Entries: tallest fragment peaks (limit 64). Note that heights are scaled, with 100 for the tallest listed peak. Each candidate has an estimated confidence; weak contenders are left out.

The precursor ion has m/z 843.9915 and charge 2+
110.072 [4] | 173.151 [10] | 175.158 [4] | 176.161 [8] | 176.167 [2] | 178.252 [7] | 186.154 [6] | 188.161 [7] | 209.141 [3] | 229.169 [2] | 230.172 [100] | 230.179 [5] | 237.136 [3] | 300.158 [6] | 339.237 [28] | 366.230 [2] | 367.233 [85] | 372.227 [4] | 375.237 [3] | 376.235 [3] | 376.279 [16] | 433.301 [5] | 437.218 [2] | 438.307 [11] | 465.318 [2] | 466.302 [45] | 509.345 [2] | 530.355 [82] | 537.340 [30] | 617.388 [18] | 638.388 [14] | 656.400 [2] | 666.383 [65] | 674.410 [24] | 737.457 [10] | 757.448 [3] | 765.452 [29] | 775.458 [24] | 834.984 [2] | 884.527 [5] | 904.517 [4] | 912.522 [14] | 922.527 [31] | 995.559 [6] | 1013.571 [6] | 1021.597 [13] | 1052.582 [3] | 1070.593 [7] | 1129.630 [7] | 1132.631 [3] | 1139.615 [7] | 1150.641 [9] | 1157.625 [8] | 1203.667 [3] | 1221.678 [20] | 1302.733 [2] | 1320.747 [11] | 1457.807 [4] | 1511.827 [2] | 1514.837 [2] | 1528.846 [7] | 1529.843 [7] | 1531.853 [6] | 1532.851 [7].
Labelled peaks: 376.279 = y1 +K[TMT6plex], 433.301 = y2 +G, 530.355 = y3 +P, 617.388 = y4 +S, 674.410 = y5 +G, 775.458 = y6 +T, 922.527 = y7 +F, 1021.597 = y8 +V, 1150.641 = y9 +E, 1221.678 = y10 +A, 1320.747 = y11 +V, 367.233 = b1 +[TMT6plex]-H, 466.302 = b2 +V, 537.340 = b3 +A, 666.383 = b4 +E, 765.452 = b5 +V, 912.522 = b6 +F, 1013.571 = b7 +T, 1070.593 = b8 +G, 1157.625 = b9 +S, 656.400 = y5-H2O, 757.448 = y6-H2O, 904.517 = y7-H2O, 1132.631 = y9-H2O, 1203.667 = y10-H2O, 1302.733 = y11-H2O, 995.559 = b7-H2O, 1052.582 = b8-H2O, 1139.615 = b9-H2O, 339.237 = a1, 438.307 = a2, 509.345 = a3, 638.388 = a4, 737.457 = a5, 884.527 = a6, 1129.630 = a9, 834.984 = p-H2O²⁺, 300.158 = internal VAE, 110.072 = imm(H), 230.172 = whole tag
Likeliest peptide: [TMT6plex]-HVAEVFTGSPGK[TMT6plex]
Reliability: 99%
Also possible: nothing close
Chemical formula: C71[13C]8H125N17[15N]2O21
Mass error: +10.5 ppm
Intensity explained: 88%
Backbone bonds with an ion: 11 of 11
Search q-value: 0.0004
Taxon: Desulfitobacterium hafniense
Residues whose order the peaks leave open: none

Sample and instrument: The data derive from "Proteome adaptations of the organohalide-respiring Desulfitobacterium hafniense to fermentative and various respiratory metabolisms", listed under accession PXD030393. The sample analysed here came from Desulfitobacterium hafniense DCB-2. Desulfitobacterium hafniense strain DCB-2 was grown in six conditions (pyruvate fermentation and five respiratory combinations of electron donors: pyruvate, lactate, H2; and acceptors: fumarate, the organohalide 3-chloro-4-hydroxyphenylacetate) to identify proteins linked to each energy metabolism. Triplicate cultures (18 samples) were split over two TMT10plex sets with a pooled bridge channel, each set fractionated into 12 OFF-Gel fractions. Sample details: strain: DCB-2; material: cells; extract: OFF-Gel peptide fraction; fraction: 09. The peptides result from digestion with trypsin. Note that the data were acquired on Orbitrap Fusion Lumos with HCD fragmentation.